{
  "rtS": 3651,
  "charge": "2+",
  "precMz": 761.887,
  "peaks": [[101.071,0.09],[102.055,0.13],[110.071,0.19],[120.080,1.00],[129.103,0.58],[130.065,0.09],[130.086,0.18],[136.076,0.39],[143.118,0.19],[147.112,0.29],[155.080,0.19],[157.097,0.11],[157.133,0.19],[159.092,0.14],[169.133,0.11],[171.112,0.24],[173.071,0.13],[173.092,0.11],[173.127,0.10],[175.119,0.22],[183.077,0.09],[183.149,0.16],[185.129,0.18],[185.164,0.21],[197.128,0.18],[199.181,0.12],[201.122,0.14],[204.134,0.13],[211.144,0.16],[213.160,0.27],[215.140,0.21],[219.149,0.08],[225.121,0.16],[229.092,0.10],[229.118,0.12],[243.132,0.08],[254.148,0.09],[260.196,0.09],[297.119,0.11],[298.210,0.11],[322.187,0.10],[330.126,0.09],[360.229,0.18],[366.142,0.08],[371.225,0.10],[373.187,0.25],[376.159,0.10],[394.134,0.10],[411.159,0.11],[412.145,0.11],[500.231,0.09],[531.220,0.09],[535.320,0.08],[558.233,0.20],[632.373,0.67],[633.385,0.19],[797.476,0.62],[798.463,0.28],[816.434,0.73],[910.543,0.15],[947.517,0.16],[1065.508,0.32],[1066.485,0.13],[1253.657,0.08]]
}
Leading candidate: EANNFLW(+15.99)PFQLK
ID confidence: 40%
Also possible: something unlisted, 60%
Neutral mass: 1521.759 Da
Assignments:
101.071,imm(Q)
102.055,a1
120.080,imm(F)
129.103,y1-H2O
130.086,y1-NH3
147.112,y1
159.092,imm(W)
173.092,a2
183.077,b2-H2O
260.196,y2
297.119,b3-H2O
371.225,y3-NH3
373.187,int PFQ
376.159,int NNF
411.159,b4-H2O
412.145,b4-NH3
535.320,y4
558.233,b5-H2O
632.373,y5

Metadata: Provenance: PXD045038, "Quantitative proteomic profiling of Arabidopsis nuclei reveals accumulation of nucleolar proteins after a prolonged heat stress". The analysed material came from Arabidopsis thaliana. The sample: strain: Col-0; material: seedling nuclei; time: 15-day-old seedlings; medium: MS medium with 1% sucrose; extract: nuclear protein extract. The peptides come from proteins digested with trypsin. MS used: Q Exactive Plus.